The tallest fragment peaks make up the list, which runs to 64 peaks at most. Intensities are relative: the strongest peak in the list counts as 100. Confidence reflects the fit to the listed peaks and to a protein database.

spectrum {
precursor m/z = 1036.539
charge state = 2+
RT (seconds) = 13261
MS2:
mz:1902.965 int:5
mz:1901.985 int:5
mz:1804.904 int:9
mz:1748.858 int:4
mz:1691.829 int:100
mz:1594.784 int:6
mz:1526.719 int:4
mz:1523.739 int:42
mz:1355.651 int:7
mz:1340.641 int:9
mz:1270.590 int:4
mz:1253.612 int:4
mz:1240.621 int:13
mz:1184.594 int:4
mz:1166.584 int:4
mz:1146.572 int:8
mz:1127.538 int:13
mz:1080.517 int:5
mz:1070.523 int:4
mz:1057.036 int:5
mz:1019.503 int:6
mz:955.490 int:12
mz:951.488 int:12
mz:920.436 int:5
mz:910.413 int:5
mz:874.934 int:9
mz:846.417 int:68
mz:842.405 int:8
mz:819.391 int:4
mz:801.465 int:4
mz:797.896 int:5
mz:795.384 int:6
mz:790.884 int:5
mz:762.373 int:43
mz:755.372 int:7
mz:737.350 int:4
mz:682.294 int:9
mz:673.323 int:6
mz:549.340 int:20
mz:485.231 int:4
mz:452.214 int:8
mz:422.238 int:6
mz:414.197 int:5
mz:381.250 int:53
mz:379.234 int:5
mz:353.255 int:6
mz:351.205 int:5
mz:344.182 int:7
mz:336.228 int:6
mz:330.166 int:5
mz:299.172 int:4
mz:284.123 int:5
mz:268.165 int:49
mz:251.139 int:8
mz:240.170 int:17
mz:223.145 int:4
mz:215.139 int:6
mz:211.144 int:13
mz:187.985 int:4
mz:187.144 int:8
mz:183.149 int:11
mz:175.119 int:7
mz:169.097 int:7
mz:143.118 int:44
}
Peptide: [Carbamidomethyl]-IPIPAPADLGDLSGFEAGFK
Chance of being right: 0.85
Other candidates: none close
Formula: C96H146N22O29; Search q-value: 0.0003; Observed mass: 2071.063 Da; Residues whose order the peaks leave open: P6-A7, G14-E16, G18-K20
Assigned peaks:
a1	143.118
PA internal	169.097
PI-CO internal	183.149
PI internal	211.144
a2	240.170
b2	268.165
PAD internal	284.123
y3	351.205
a3	353.255
PIPA internal	379.234
b3	381.250
y4	422.238
PAPAD internal	452.214
b5	549.340
y7	755.372
y15++	762.373
y16++	797.896
y8	842.405
y17++	846.417
y19++	951.488
y9	955.490
y10	1070.523
y11	1127.538
y12	1240.621
y13	1355.651
y15	1523.739
y16	1594.784
y17	1691.829
y18	1804.904

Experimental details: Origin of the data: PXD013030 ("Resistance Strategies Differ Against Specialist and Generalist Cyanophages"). Sample details: organism: Synechococcus; treatment: cyanophage infection. Protein digestion was performed with trypsin. Peptides were fragmented with HCD and the spectra were recorded on Q Exactive.